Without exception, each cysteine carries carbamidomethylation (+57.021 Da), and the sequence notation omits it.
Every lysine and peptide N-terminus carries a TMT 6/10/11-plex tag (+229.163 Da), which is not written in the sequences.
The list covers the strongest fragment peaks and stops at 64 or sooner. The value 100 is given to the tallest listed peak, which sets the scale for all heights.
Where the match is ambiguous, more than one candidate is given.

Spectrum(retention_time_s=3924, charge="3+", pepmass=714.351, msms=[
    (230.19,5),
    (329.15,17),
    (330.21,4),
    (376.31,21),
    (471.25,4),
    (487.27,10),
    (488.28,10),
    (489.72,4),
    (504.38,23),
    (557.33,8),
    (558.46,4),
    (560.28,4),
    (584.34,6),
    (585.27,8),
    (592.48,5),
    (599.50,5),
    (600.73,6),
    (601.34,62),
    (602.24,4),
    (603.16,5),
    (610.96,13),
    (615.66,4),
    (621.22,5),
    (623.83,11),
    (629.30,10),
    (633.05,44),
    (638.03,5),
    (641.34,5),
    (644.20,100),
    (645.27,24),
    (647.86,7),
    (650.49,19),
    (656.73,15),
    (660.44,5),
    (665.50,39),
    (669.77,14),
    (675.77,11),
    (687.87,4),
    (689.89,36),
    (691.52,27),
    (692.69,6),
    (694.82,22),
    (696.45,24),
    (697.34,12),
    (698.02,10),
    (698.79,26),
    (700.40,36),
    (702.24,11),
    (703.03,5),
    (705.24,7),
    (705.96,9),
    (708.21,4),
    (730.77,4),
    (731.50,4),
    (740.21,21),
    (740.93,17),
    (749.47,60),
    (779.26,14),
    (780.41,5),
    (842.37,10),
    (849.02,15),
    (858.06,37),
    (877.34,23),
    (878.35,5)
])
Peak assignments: 329.15 (y3) | 877.34 (y9) | 489.72 (y10++) | 650.49 (y13++) | 749.47 (y15++) | 644.20 (b3) | 842.37 (b5) | 633.05 (b9++) | 779.26 (y9-H3PO4) | 858.06 (b15-H3PO4++) | 601.34 (y13-H3PO4++ or y12++) | 700.40 (y15-H3PO4++ or y14++) | 645.27 (b3 isotope) | 878.35 (y9 isotope)
ID: IWDPTPSHTPAGAAT(ph)PGR
Match confidence: fairly high, 95%
Modified residues: phosphorylation on T15
Elemental formula: C89[13C]4H143N25[15N]O30P
Monoisotopic mass: 2140.0306 Da
Backbone bonds with an ion: 5 of 17
Source protein: Splicing factor 3B subunit 1 (SF3B1, O75533)
Location: 253-270
Organism: Homo sapiens

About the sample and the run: Species sampled: Homo sapiens. Experimental condition: strain: HEK293T; material: cells; extract: phosphopeptide enrichment (Fe-NTA); fraction: 1. Digested with trypsin. Which instrument and fragmentation? Orbitrap Fusion Lumos and CID. Low-resolution MS/MS; allow 0.5 m/z on fragment masses.